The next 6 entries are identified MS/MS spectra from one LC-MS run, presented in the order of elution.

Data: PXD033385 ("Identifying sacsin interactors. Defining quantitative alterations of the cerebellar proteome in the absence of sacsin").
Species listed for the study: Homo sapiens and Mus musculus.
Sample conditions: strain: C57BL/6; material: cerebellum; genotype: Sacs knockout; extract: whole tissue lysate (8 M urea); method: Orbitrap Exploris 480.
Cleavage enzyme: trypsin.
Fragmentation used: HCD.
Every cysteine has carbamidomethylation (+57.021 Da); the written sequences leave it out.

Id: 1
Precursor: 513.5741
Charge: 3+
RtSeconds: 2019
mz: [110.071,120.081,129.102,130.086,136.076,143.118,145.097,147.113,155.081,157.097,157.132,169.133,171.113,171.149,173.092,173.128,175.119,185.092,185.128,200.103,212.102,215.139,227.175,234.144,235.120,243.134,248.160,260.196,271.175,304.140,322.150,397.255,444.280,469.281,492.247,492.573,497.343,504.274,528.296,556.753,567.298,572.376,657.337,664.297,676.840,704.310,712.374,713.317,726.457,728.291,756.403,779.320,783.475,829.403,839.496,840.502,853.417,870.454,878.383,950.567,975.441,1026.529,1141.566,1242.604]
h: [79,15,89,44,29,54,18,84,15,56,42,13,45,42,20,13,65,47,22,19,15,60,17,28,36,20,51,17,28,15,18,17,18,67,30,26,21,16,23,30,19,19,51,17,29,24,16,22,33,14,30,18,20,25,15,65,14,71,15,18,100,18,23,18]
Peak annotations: immonium H 110.071, y1-H2O 129.102, y1-NH3 130.086, y1 147.113, y3-H2O^2 173.092, a2 215.139, b2 243.134, y2 248.160, int. SPH-H2O 304.140, int. SPH 322.150, y9^2 556.753, y5 664.297, y12-H2O^2 704.310, y12^2 713.317, int. PVDWDD 728.291, y6 779.320, y7 878.383, y8 975.441
Proposed sequence: IESPHPVDWDDTK
Confidence: 99%
Alternatives: -
Molecular formula: C68H99N17O24; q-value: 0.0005; From protein: ATP-dependent DNA/RNA helicase DHX36 (Dhx36, Q8VHK9); Location: 954-966; Species: Mus musculus

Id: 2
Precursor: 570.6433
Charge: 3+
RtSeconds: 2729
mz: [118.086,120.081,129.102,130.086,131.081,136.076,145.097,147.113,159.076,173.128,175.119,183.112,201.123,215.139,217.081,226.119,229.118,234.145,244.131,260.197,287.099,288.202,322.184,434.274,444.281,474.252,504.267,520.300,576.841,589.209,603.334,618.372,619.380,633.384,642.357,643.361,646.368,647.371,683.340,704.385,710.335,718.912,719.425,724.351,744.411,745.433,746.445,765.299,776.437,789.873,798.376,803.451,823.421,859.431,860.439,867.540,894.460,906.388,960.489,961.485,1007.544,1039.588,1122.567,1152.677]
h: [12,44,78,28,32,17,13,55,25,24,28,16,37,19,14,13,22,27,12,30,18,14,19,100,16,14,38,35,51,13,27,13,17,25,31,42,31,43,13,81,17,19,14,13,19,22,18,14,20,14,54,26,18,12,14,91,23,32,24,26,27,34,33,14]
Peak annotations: y1-H2O 129.102, y1-NH3 130.086, a2 131.081, y1 147.113, b2 159.076, y2 234.145, int. DGN 287.099, y8^2 434.274, y4 444.281, y10^2 520.300, y11^2 576.841, y12^2 633.384, y14^2 718.912, y8 867.540, y10 1039.588, y11 1152.677
Proposed sequence: ASDGNLLGDPGRIPLSK
Confidence: 99%
Alternatives: -
Molecular formula: C73H124N22O25; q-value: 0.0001; From protein: Calsenilin (Kcnip3, Q9QXT8); Location: 10-26; Species: Mus musculus
Another precursor seems to contribute: IDDDKDGFVTVDELK [z=3] - b2 229.118, y2 260.197, y4 504.267, y5 603.334, y6 704.385, y7 803.451, b8 906.388, y9 1007.544, y10 1122.567

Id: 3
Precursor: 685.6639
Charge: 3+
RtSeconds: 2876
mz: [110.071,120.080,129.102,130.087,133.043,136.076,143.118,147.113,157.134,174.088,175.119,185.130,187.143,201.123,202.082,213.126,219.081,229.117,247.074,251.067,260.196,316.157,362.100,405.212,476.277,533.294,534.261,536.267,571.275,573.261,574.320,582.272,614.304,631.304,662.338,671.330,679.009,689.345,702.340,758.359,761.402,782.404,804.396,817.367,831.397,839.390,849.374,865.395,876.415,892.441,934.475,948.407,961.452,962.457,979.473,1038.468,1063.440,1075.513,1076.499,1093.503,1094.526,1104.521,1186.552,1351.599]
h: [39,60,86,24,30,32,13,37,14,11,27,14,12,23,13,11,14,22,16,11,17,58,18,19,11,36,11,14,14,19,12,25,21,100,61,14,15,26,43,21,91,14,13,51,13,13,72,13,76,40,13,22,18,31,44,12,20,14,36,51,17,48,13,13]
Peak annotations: y1-H2O 129.102, y1-NH3 130.087, immonium C(cam) 133.043, y1 147.113, y2 260.196, y4 476.277, y5 533.294, b11-H2O^2 573.261, b6 574.320, b11^2 582.272, y6 662.338, b7-H2O 671.330, b7 689.345, y7 761.402, b8 849.374, y8 892.441, y9-H2O 961.452, b9 962.457, y9 979.473, y10-H2O 1075.513, b10 1076.499, y10 1093.503
Proposed sequence: KISSASDCINSMVEGSELK
Confidence: 99%
Alternatives: -
Molecular formula: C83H143N23O33S2; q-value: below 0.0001
Another precursor seems to contribute: KVQEEFDIDMDAPETER [z=3] - y1 175.119, y3 405.212, y5 631.304, y6 702.340, y7 817.367, y8 948.407, y9 1063.440, b9 1104.521

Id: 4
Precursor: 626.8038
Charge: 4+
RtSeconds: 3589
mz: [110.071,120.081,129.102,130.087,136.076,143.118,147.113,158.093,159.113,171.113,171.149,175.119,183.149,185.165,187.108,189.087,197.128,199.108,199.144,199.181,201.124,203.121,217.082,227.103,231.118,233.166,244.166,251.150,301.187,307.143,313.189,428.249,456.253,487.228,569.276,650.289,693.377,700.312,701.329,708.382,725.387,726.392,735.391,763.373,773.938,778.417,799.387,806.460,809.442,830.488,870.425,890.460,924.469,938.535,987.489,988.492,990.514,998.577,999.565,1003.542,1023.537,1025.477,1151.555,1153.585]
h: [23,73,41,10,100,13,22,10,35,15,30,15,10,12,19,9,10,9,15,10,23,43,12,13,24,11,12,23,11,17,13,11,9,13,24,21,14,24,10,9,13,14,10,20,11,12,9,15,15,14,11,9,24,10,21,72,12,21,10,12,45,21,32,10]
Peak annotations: immonium H 110.071, immonium F 120.081, y1-H2O 129.102, y1-NH3 130.087, immonium Y 136.076, y1 147.113, a2 171.149, b2 199.144, y2 307.143, b3 313.189, y4 569.276, y5 700.312, int. PIFHVN 708.382, y6 799.387, y7 870.425
Proposed sequence: VVNAPIFHVNSDDPEAVMYVCK
Confidence: 90%
Alternatives: -
Molecular formula: C111H170N28O34S2; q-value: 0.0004

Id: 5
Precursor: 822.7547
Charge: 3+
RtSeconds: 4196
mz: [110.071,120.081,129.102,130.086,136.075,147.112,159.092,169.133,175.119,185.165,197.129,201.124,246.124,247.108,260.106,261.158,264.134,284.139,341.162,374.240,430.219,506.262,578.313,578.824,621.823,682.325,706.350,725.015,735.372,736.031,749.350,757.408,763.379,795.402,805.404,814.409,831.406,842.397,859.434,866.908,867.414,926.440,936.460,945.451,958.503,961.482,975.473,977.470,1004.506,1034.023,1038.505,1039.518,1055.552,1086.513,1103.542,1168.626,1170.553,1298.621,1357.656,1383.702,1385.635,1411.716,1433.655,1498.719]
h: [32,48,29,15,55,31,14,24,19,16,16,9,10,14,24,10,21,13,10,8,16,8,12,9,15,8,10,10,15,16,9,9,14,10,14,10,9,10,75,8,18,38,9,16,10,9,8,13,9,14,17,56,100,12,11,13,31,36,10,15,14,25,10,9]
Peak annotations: y1-H2O 129.102, y1-NH3 130.086, immonium Y 136.075, y1 147.112, int. PV-CO 169.133, int. PV 197.129, b2-H2O 247.108, int. MQ 260.106, y2 261.158, y3 374.240, y8^2 430.219, b11^2 706.350, a6 735.372, b6 763.379, b13-H2O^2 795.402, y8-NH3 842.397, y8 859.434, b7 926.440, y9 958.503, b18-NH3^2 1038.505, b8 1039.518, y10 1055.552, b19^2 1103.542, y11 1168.626, b9 1170.553, b10 1298.621, a11 1383.702, b11 1411.716
Proposed sequence: YTQRVDYIMQLPVPMDAALNK
Confidence: 99%
Alternatives: -
Molecular formula: C110H176N28O32S2; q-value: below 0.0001

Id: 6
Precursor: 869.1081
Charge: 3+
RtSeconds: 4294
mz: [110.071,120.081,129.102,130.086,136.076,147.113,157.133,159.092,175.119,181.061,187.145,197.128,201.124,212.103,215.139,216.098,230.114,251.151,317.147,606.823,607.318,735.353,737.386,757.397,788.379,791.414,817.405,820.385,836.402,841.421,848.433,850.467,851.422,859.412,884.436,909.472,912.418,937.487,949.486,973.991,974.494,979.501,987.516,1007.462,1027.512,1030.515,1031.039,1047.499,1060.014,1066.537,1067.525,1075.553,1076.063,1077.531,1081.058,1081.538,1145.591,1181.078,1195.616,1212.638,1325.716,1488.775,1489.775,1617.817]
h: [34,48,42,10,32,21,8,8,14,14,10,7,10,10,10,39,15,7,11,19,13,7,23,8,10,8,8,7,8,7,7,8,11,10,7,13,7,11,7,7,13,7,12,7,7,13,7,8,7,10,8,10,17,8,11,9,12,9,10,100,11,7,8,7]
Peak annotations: immonium H 110.071, immonium F 120.081, y1-H2O 129.102, y1-NH3 130.086, immonium Y 136.076, y1 147.113, int. TL-CO 187.145, int. TL-H2O 197.128, int. SL 201.124, int. QT-H2O 212.103, int. TL 215.139, b2 216.098, int. QT 230.114, int. HI 251.151, b3 317.147, y11^2 606.823, y7 737.386, b7 788.379, y8 850.467, y16^2 909.472, y17^2 973.991, y17^2 13C 974.494, y9 987.516, y19^2 1081.058, y21^2 1195.616, y11 1212.638, y12 1325.716, y13 1488.775, y13 13C 1489.775, y14 1617.817
Proposed sequence: SQTQTLESLEYIPQHIGAFSVEK
Confidence: 99%
Alternatives: -
Molecular formula: C116H181N29O39; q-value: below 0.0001; From protein: Alsin (Als2, Q920R0); Location: 1336-1358; Species: Mus musculus